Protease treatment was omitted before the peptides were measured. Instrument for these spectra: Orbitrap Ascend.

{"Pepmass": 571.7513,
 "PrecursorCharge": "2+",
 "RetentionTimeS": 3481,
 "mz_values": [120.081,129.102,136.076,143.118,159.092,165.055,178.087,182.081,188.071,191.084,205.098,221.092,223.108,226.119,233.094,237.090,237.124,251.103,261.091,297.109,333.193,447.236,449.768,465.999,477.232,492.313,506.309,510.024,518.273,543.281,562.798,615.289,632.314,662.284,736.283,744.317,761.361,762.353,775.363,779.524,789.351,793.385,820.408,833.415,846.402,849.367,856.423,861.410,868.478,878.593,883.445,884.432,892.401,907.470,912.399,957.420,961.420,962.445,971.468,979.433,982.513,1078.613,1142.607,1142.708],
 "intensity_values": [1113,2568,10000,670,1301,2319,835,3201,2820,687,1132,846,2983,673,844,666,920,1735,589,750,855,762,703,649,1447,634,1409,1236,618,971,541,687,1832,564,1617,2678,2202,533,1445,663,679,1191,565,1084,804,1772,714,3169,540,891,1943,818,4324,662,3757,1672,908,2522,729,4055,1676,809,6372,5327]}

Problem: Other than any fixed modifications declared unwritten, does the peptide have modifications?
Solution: Negative.

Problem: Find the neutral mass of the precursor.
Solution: The m/z less the proton mass (1.00728), all multiplied by 2, is 1141.488 Da.

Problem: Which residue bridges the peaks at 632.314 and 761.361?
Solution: Difference 129.047, in line with glutamate (E) (residue mass 129.043).

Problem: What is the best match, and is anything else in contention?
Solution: YSMENANKW, probability 99%

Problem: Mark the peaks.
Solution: 136.08 imm Y, 159.09 imm W, 205.10 y(1), 223.11 a(2), 233.09 b(2)-H2O, 251.10 b(2), 333.19 y(2), 447.24 y(3), 518.27 y(4), 615.29 y(5)-NH3, 632.31 y(5), 761.36 y(6), 892.40 y(7), 961.42 y(8)-H2O, 979.43 y(8)

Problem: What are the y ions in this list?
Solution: y1, y2, y3, y4, y5, y6, y7 and y8.

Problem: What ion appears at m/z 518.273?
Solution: The identity of the m/z 518.273 peak is y(4): the last 4 residues (ANKW), charge 1+.

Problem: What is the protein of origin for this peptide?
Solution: Ubiquitin thioesterase ZRANB1 (ZRANB1, Q9UGI0), residues 80 to 88.

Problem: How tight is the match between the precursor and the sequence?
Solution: The error is +1.6 ppm relative to the theoretical m/z of 571.7504.